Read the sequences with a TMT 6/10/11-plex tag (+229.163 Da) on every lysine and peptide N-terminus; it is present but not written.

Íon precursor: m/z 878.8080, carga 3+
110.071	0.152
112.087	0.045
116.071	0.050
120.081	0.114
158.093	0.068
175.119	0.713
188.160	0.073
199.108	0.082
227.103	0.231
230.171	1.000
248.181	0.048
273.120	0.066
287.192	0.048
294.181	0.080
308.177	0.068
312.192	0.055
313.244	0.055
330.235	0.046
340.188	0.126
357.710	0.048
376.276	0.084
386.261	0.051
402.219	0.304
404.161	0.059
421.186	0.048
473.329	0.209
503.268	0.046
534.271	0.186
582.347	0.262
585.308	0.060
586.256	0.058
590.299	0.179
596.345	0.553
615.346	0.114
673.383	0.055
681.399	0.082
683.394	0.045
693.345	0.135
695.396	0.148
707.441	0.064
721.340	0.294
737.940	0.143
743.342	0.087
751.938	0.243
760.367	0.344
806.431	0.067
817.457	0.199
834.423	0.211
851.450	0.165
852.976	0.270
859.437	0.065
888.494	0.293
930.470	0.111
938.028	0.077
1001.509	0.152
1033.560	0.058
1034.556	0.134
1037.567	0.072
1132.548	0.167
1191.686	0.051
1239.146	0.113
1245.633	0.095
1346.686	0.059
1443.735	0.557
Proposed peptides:
#1 GDTSMLKPTLMAAVPEIMDR (0.99)
Modified residues: only the fixed ones | Share of listed intensity explained: 77% | Bonds covered: 17 of 19 | Protein: Fatty acid CoA ligase Acsl3 (ACSL3, O95573) | Protein positions: 370-389 | Neutral mass: 2633.402 Da
Peak identities: imm R-NH3 (112.087), y(1)-NH3 (158.093), y(1) (175.119), int. PT (199.108), int. PE (227.103), cleaved tag (230.171), y(2)-NH3 (273.120), b(1) (287.192), int. PTL-H2O (294.181), int. PTL (312.192), int. PEI (340.188), b(2) (402.219), y(3)-NH3 (404.161), y(3) (421.186), b(3) (503.268), y(4) (534.271), int. PTLMAA (585.308), int. PEIMD (586.256), b(4) (590.299), b(7)²⁺ (596.345), a(5) (693.345), b(9)²⁺ (695.396), b(5) (721.340), y(6)-NH3 (743.342), b(10)²⁺ (751.938), y(6) (760.367), a(6) (806.431), b(11)²⁺ (817.457), b(6) (834.423), b(12)²⁺ (852.976), y(7) (859.437), b(13)²⁺ (888.494), y(8) (930.470), b(14)²⁺ (938.028), y(9) (1001.509), y(10) (1132.548), b(7) (1191.686), y(11) (1245.633), y(12) (1346.686), y(13) (1443.735)

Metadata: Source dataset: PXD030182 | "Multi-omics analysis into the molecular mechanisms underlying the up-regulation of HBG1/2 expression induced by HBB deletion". Sample origin: Homo sapiens. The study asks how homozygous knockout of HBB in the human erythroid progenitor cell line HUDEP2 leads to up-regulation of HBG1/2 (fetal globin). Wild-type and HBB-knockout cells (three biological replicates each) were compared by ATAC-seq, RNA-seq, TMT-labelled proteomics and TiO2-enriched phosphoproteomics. Recorded for this sample: strain: HUDEP2; material: cells; mixed conditions: wild type and HBB knockout. The protein sample was treated with trypsin for digestion. The peptide ions were fragmented by HCD; the mass spectrometer was LTQ Orbitrap.